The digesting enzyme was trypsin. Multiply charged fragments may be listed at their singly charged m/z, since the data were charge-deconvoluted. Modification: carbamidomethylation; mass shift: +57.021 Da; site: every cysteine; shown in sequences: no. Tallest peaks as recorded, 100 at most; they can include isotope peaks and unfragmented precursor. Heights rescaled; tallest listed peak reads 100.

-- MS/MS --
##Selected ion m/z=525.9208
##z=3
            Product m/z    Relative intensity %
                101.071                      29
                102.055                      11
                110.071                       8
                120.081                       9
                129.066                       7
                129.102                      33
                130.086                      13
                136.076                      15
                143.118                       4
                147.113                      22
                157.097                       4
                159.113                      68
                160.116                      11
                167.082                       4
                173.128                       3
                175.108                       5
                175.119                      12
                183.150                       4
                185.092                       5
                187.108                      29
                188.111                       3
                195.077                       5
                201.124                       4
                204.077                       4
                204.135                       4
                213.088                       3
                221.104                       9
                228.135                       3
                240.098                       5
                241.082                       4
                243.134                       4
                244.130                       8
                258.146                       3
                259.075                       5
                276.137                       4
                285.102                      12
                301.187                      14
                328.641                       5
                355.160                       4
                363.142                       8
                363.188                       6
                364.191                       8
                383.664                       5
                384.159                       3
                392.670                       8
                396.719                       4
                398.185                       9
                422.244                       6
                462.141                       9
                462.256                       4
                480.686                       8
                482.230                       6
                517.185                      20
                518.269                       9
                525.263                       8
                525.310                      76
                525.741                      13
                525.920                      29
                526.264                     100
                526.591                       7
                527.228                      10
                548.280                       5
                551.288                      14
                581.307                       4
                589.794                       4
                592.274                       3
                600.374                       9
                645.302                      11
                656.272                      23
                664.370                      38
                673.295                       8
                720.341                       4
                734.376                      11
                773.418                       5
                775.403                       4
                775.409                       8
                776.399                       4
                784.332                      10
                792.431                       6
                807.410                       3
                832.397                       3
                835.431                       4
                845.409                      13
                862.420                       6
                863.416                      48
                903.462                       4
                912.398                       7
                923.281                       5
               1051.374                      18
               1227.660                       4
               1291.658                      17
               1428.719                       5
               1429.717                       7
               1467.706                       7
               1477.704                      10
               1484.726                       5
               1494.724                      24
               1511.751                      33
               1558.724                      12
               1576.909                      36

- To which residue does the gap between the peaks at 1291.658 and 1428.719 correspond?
  They sit 137.061 apart, and that matches histidine (H) (residue mass 137.059).

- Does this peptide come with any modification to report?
  Yes; oxidation on M1 and oxidation on M10.

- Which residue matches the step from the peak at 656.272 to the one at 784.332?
  The two peaks differ by 128.060; this matches glutamine (Q), residue mass 128.059.

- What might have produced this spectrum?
  M[Oxidation]HLEEQQLEM[Oxidation]KK
Match probability: 0.99
Other contenders: none close

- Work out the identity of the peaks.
  664.370 is y5; 129.102 is y1-H2O; 525.920 is precursor³⁺; 101.071 is immonium Q; 656.272 is b5; 147.113 is y1; 1291.658 is y10; 551.288 is y4; 130.086 is y1-NH3; 285.102 is b2; 102.055 is immonium E; 784.332 is b6; 600.374 is y5-CH4SO; 398.185 is b3; 518.269 is internal-LEM[Oxidation]K; 221.104 is b2-CH4SO; 392.670 is b6²⁺; 110.071 is immonium H; 912.398 is b7; 1429.717 is y11 13C; 422.244 is y3; 792.431 is y6; 1428.719 is y11; 328.641 is b5²⁺; 383.664 is b6-H2O²⁺; 775.403 is y6-NH3; 1227.660 is y10-CH4SO; 396.719 is y6²⁺; 776.399 is y6-NH3 13C; 589.794 is y9²⁺; 903.462 is y7-NH3; 384.159 is b6-NH3²⁺; 592.274 is b5-CH4SO

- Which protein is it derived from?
  Nuclear matrix constituent protein 1-like protein isoform X1 (LOC104233303, A0A1U7X2D8, Nicotiana sylvestris), residues 688 to 699; the same sequence is also encoded elsewhere (other genes: 1).

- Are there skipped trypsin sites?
  Total missed: 1 (after K11).

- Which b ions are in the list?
  b2, b3, b5, b6 and b7.

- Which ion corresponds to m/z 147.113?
  m/z 147.113 = y1; the last residue (K), charge 1+.